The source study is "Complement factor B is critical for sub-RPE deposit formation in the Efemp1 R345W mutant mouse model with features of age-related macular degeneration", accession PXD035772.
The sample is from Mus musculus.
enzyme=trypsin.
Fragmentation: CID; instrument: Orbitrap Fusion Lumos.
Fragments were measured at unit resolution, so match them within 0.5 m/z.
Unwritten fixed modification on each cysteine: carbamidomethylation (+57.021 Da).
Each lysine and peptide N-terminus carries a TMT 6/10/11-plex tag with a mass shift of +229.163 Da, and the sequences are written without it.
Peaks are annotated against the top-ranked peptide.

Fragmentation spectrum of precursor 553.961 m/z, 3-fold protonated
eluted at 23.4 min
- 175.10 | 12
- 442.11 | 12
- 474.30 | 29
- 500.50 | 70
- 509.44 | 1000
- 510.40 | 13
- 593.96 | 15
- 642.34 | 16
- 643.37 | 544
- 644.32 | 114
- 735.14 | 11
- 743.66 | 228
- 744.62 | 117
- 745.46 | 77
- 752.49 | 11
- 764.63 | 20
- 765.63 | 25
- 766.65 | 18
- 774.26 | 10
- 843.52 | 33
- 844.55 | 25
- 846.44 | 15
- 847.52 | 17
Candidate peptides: unidentified